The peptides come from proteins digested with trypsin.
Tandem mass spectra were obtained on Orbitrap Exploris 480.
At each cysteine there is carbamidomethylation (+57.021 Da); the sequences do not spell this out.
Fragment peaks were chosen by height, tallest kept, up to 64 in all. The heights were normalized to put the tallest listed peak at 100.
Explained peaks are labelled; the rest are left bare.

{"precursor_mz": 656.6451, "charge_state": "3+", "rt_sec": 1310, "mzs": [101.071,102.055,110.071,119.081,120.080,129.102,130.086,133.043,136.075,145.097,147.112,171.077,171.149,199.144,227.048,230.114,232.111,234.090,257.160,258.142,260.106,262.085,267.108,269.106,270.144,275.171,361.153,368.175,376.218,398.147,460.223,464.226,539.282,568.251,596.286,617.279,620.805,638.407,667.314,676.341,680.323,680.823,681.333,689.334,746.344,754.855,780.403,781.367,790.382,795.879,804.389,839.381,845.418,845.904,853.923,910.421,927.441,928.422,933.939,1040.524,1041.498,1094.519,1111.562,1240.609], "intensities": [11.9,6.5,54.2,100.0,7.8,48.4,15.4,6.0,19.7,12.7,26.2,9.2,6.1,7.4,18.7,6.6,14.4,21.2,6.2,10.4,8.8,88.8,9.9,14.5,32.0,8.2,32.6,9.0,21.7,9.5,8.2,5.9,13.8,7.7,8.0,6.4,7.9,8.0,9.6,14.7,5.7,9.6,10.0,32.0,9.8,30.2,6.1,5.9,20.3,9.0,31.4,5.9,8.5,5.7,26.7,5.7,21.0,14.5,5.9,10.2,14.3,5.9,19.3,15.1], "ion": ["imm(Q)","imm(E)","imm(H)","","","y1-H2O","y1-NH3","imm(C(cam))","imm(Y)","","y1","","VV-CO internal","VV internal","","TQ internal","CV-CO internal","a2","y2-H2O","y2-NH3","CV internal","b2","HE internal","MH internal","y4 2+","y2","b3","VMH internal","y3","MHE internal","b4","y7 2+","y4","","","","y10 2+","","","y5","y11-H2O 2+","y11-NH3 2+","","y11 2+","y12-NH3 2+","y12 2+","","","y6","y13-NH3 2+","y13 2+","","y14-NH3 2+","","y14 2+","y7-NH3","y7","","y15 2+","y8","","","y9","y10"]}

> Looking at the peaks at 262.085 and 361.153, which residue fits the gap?
Gap 99.068: valine (V), residue mass 99.068.

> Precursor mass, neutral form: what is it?
A neutral mass of 1966.913 Da follows from (m/z − 1.00728) × 3.

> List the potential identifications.
TCVVMHEALHNHYTQK
Estimated probability: 0.99

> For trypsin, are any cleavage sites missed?
No.

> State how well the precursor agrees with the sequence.
From the calculated m/z, 656.6453, an error of -0.4 ppm follows.

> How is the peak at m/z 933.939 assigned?
The peak at m/z 933.939 belongs to y15 2+, i.e. the last 15 residues (CVVMHEALHNHYTQK), charge 2+.